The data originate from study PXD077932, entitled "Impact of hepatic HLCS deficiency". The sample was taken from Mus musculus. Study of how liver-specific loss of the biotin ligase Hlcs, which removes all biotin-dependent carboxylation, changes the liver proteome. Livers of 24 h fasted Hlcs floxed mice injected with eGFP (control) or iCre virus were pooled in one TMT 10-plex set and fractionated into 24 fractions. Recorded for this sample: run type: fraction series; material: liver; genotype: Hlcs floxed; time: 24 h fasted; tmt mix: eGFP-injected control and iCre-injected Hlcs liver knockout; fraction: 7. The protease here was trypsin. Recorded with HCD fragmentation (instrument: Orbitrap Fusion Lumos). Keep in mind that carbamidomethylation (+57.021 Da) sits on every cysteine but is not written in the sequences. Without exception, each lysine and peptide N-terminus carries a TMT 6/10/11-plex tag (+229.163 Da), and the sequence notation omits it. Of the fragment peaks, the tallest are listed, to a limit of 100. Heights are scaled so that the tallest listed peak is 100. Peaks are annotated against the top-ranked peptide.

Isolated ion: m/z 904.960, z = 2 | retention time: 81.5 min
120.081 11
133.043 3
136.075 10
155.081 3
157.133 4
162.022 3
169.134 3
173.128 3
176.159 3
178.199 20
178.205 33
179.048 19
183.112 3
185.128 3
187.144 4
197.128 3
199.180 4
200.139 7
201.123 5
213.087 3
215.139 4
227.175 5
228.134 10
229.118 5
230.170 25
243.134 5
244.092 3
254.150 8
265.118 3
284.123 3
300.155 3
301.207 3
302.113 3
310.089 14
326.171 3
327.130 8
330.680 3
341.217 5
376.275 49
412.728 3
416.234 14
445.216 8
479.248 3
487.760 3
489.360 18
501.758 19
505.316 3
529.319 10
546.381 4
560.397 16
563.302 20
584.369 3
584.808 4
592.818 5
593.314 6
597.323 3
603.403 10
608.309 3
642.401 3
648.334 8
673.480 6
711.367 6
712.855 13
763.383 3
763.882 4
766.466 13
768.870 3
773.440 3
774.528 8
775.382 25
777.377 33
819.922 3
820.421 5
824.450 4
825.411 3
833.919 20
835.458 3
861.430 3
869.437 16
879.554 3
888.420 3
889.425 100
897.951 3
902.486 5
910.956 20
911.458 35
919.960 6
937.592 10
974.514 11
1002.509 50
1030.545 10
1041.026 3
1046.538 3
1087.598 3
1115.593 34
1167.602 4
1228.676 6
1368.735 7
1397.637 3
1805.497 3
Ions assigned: 179.048 y1+ +C, 310.089 y2+ +M, 301.207 b1+ +A, 416.234 b2+ +D, 563.302 b3+ +F, 775.382 b5+ +PD, 889.425 b6+ +N, 1002.509 b7+ +I, 1115.593 b8+ +L, 1228.676 b9+ +I, 902.486 y8-H2O+, 1368.735 b11-H2O+, 861.430 a6+, 974.514 a7+, 1087.598 a8+, 327.130 internal PDN, 341.217 internal NIL, 120.081 Imm-F, 133.043 Imm-C(cam), 230.170 intact tag
Leading candidate: ADFPDNILIASIMC
Match confidence: 0.99
Mods: only the fixed ones
Molecular formula: C77[13C]4H130N17[15N]O24S2
Explained intensity: 38%
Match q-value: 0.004
Protein's organism: Mus musculus
Stretches of unproven order: P4-D5, A10-I12